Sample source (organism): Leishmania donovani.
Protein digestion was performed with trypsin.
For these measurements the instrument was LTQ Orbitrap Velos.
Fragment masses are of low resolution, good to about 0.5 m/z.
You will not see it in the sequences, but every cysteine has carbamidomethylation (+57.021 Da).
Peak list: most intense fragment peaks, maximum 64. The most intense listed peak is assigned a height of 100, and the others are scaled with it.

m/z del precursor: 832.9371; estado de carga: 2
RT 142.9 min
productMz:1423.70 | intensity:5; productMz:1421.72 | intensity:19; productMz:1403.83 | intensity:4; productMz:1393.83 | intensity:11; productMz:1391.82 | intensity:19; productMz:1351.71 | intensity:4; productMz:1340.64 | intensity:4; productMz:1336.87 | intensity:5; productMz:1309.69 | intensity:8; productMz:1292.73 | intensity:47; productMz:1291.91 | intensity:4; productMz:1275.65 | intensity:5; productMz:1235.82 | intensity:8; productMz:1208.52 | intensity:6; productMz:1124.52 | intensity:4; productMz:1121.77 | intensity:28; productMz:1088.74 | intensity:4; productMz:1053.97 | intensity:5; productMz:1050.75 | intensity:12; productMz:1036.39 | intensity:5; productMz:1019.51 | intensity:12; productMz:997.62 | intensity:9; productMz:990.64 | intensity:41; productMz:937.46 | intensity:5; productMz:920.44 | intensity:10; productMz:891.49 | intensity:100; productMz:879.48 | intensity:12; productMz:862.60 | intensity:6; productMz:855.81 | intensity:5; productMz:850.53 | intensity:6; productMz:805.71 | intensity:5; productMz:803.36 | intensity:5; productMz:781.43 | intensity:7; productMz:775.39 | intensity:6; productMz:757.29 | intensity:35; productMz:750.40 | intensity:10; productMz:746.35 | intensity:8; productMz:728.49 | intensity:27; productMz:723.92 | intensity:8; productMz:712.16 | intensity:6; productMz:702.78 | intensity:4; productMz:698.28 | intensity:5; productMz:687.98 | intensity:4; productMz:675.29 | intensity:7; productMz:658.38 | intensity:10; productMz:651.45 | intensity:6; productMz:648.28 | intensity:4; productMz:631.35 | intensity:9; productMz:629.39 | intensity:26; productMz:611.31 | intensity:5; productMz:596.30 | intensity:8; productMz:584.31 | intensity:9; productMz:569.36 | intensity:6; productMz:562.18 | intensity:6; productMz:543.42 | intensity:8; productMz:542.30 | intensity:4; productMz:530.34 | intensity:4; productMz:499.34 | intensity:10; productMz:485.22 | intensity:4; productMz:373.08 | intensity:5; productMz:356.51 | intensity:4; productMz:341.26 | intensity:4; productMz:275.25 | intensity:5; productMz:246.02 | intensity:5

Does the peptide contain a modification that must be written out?
None.

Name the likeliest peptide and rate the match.
CIVGNMVYVSGQLPK 0.99

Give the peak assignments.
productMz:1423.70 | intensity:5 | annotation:?; productMz:1421.72 | intensity:19 | annotation:b13; productMz:1403.83 | intensity:4 | annotation:b13-18; productMz:1393.83 | intensity:11 | annotation:a13; productMz:1391.82 | intensity:19 | annotation:y13; productMz:1351.71 | intensity:4 | annotation:?; productMz:1340.64 | intensity:4 | annotation:?; productMz:1336.87 | intensity:5 | annotation:?; productMz:1309.69 | intensity:8 | annotation:?; productMz:1292.73 | intensity:47 | annotation:y12; productMz:1291.91 | intensity:4 | annotation:?; productMz:1275.65 | intensity:5 | annotation:y12-17; productMz:1235.82 | intensity:8 | annotation:y11; productMz:1208.52 | intensity:6 | annotation:?; productMz:1124.52 | intensity:4 | annotation:?; productMz:1121.77 | intensity:28 | annotation:y10; productMz:1088.74 | intensity:4 | annotation:?; productMz:1053.97 | intensity:5 | annotation:?; productMz:1050.75 | intensity:12 | annotation:?; productMz:1036.39 | intensity:5 | annotation:?; productMz:1019.51 | intensity:12 | annotation:b9-17; productMz:997.62 | intensity:9 | annotation:?; productMz:990.64 | intensity:41 | annotation:y9; productMz:937.46 | intensity:5 | annotation:b8; productMz:920.44 | intensity:10 | annotation:b8-17; productMz:891.49 | intensity:100 | annotation:y8; productMz:879.48 | intensity:12 | annotation:?; productMz:862.60 | intensity:6 | annotation:?; productMz:855.81 | intensity:5 | annotation:?; productMz:850.53 | intensity:6 | annotation:?; productMz:805.71 | intensity:5 | annotation:?; productMz:803.36 | intensity:5 | annotation:?; productMz:781.43 | intensity:7 | annotation:?; productMz:775.39 | intensity:6 | annotation:?; productMz:757.29 | intensity:35 | annotation:?; productMz:750.40 | intensity:10 | annotation:?; productMz:746.35 | intensity:8 | annotation:?; productMz:728.49 | intensity:27 | annotation:y7; productMz:723.92 | intensity:8 | annotation:?; productMz:712.16 | intensity:6 | annotation:?; productMz:702.78 | intensity:4 | annotation:?; productMz:698.28 | intensity:5 | annotation:?; productMz:687.98 | intensity:4 | annotation:?; productMz:675.29 | intensity:7 | annotation:b6; productMz:658.38 | intensity:10 | annotation:b6-17; productMz:651.45 | intensity:6 | annotation:?; productMz:648.28 | intensity:4 | annotation:?; productMz:631.35 | intensity:9 | annotation:?; productMz:629.39 | intensity:26 | annotation:y6; productMz:611.31 | intensity:5 | annotation:y6-18; productMz:596.30 | intensity:8 | annotation:?; productMz:584.31 | intensity:9 | annotation:?; productMz:569.36 | intensity:6 | annotation:?; productMz:562.18 | intensity:6 | annotation:?; productMz:543.42 | intensity:8 | annotation:?; productMz:542.30 | intensity:4 | annotation:y5; productMz:530.34 | intensity:4 | annotation:?; productMz:499.34 | intensity:10 | annotation:?; productMz:485.22 | intensity:4 | annotation:y4; productMz:373.08 | intensity:5 | annotation:?; productMz:356.51 | intensity:4 | annotation:?; productMz:341.26 | intensity:4 | annotation:?; productMz:275.25 | intensity:5 | annotation:?; productMz:246.02 | intensity:5 | annotation:?